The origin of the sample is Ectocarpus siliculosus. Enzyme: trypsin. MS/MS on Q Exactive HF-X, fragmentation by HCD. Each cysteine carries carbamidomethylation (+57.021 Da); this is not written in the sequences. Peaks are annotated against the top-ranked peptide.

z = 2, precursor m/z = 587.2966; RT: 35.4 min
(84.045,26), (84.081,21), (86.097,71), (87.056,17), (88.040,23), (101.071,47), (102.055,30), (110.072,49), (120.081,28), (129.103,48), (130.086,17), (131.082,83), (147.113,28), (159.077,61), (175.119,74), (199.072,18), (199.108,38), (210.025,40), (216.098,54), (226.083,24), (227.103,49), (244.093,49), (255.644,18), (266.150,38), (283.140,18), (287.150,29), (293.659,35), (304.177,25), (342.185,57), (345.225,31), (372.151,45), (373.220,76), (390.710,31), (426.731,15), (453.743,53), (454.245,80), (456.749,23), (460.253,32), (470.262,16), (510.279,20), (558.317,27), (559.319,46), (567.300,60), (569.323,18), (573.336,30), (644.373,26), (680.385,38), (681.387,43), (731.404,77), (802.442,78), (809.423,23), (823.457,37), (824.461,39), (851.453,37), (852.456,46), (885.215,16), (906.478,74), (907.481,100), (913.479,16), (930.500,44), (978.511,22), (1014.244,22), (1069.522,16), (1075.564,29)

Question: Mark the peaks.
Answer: 175.12 y1 +R; 345.23 y3 +VA; 460.25 y4 +D; 573.34 y5 +L; 644.37 y6 +A; 731.40 y7 +S; 802.44 y8 +A; 930.50 y9 +Q; 244.09 b2 +NE; 372.15 b3 +Q; 913.48 y9-NH3; 456.75 y9-H2O++; 226.08 b2-H2O; 87.06 a1; 216.10 a2; 84.05 immonium E-H2O; 86.10 immonium L/I; 88.04 immonium D; 101.07 immonium Q; 102.06 immonium E

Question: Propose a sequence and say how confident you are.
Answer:
1) NEQASALDVAR, 99%
Looks chimeric with: FRPGQPPAPELGHPTR (3+, m/z 586.31): 304.18 b2; 373.22 y3; 510.28 y4; 567.30 y5; 680.39 y6; 809.42 y7; 851.45 b8; 906.48 y8